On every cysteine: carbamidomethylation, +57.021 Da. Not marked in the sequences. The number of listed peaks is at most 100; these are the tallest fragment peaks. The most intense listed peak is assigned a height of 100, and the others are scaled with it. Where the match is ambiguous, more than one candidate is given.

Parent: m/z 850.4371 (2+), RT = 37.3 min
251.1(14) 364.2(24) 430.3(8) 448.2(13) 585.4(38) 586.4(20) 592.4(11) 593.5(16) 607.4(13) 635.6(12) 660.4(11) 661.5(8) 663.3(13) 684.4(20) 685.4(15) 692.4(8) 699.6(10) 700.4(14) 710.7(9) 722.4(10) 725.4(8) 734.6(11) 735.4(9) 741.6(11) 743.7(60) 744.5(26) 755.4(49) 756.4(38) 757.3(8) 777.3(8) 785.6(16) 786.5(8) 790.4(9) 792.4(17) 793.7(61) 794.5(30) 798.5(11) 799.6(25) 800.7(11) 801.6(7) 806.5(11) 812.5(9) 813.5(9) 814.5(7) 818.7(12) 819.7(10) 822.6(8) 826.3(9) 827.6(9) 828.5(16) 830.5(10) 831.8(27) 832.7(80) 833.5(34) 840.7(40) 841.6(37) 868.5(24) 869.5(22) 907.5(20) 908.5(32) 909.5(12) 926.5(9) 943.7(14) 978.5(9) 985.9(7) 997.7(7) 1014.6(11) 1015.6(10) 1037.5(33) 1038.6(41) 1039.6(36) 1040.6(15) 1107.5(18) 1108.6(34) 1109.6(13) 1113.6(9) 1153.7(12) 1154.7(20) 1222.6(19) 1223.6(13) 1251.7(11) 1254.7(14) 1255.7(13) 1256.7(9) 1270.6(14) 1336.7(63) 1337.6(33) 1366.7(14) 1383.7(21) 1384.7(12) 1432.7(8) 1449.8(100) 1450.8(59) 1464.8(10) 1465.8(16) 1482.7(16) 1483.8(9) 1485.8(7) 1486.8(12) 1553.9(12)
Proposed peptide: LHLNNAEDAEYIVAK
Match probability: 99%
Other candidates: n/a
PTMs: none; Theoretical neutral mass: 1698.8577 Da; Backbone bonds with an ion: 13 of 14; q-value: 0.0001; Organism: Chlamydomonas reinhardtii; Order not fixed by the main ion series: L1-H2
Peaks accounted for: 430.3 = y4 | 593.5 = y5 | 722.4 = y6 | 908.5 = y8 | 1037.5 = y9 | 1108.6 = y10 | 1222.6 = y11 | 1336.7 = y12 | 1449.8 = y13 | 725.4 = y13++ | 251.1 = b2 | 364.2 = b3 | 592.4 = b5 | 663.3 = b6 | 792.4 = b7 | 907.5 = b8 | 978.5 = b9 | 1107.5 = b10 | 1270.6 = b11 | 1383.7 = b12 | 692.4 = b12++ | 1482.7 = b13 | 1553.9 = b14 | 777.3 = b14++ | 1432.7 = y13-NH3 | 1366.7 = b12-NH3 | 1464.8 = b13-H2O | 1465.8 = b13-NH3 | 793.7 = y7 or y14++ | 909.5 = y8 isotope | 1109.6 = y10 isotope | 1223.6 = y11 isotope | 1337.6 = y12 isotope | 1384.7 = b12 isotope | 1450.8 = y13 isotope | 1483.8 = b13 isotope

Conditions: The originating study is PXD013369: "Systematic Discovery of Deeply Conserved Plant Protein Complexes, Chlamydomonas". Sample from Chlamydomonas reinhardtii. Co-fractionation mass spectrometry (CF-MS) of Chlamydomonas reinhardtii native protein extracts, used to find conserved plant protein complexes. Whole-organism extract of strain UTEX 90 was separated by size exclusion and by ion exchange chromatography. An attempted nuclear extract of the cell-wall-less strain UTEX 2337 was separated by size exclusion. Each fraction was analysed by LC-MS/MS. Sample details: run type: fraction series; material: whole cells; fraction: 50. Peptides were produced with trypsin as the protease. Fragmentation: CID. MS2 resolution: low (0.5 m/z tolerance).